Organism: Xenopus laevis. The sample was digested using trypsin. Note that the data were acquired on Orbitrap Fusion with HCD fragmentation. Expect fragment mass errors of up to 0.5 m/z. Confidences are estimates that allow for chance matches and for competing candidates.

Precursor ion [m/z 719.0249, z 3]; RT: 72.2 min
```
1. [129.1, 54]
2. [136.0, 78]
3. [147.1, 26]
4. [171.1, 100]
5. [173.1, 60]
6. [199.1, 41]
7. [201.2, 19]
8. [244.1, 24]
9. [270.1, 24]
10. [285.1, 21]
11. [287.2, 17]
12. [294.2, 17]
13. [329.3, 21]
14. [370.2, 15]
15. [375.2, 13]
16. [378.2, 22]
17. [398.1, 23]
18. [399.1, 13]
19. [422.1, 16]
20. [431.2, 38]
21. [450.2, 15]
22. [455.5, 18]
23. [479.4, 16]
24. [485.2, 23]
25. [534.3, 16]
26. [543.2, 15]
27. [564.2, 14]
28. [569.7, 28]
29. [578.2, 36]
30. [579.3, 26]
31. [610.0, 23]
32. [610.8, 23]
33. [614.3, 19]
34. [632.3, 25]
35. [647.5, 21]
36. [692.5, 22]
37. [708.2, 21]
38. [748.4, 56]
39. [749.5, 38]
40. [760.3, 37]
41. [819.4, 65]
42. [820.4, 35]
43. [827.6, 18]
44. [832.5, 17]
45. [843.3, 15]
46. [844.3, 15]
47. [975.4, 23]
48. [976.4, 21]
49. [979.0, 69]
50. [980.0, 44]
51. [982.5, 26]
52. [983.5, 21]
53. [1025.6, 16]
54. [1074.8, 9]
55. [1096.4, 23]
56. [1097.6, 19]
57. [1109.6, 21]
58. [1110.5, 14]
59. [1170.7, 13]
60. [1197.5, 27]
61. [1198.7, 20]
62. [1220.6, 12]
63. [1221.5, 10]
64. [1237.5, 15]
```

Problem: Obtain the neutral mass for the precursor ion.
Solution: 2154.053 Da = 3 × (m/z − 1.00728).

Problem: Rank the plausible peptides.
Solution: VVPGDQSFQTNYAGIFHFK
How sure: 0.99

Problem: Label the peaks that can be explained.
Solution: a2 171.1, Imm-Y 136.0, y17(2+) 979.0, y7 819.4, y6 748.4, y1-H2O 129.1, b2 199.1, y3 431.2, y4 578.2, y7 isotope 820.4, y10 1197.5, y1 147.1, y8 982.5, y9 1096.4, y10 isotope 1198.7, y9 isotope 1097.6, y2 294.2, y14(2+) 844.3, b5-H2O 450.2

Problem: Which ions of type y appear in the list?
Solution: y1, y2, y3, y4, y6, y7, y8, y9, y10, y14 and y17.

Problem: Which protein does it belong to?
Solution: Calpain 8 gene 3 L homeolog (capn8.3.L, Q8AVE8), residues 124 to 142; number of other genes with the same peptide: 1.

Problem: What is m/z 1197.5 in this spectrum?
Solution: m/z 1197.5 is assigned as y10, that is, the last 10 residues (TNYAGIFHFK), charge 1+.